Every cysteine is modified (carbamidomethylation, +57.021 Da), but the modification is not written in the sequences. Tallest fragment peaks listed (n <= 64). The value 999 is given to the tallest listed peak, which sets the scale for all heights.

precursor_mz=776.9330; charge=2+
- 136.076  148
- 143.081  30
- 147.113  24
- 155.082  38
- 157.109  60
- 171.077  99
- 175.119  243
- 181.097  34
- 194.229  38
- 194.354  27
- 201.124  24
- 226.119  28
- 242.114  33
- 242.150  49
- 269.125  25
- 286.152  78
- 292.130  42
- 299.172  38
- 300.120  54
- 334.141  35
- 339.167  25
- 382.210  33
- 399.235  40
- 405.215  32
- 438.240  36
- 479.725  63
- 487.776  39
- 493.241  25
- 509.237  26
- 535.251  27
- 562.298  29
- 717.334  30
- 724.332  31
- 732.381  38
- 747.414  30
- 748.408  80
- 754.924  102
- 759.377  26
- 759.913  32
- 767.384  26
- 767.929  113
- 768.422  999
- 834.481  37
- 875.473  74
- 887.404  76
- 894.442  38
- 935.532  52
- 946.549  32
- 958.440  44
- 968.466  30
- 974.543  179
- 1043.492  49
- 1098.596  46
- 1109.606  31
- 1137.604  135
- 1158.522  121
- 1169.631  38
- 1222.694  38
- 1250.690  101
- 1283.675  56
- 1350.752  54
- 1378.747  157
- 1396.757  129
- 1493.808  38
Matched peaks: 175.119: y1, 834.481: y7, 935.532: y8, 1098.596: y9, 1169.631: y10, 1283.675: y11, 1396.757: y12, 875.473: b8, 438.240: b8²⁺, 974.543: b9, 487.776: b9²⁺, 1137.604: b10, 1250.690: b11, 1378.747: b12, 157.109: y1-H2O, 286.152: y2-NH3, 399.235: y3-NH3, 562.298: y4-NH3, 759.377: b7-NH3, 946.549: a9, 1109.606: a10, 1222.694: a11, 1350.752: a12, 767.929: parent-H2O²⁺, 768.422: parent-NH3²⁺, 242.150: internal-LQ, 299.172: internal-LNA, 405.215: internal-YLQ, 136.076: imm Y
First choice: RLNAYTGVVYLQR
Match probability: 99%
Mass error: -0.5 ppm
Explained intensity: 67%
Backbone bonds with an ion: 11 of 12
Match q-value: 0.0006
Source protein: Fibulin-2 (FBLN2, P98095)
Position in protein: 1134-1146
Organism: Homo sapiens
Observed mass: 1551.851 Da
Order not shown by the fragments: G7-V8

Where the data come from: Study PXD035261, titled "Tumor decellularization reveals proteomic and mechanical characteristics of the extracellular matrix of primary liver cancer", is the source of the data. Sample from Homo sapiens. Digestion protease: trypsin. Setup: Orbitrap Fusion Lumos, HCD.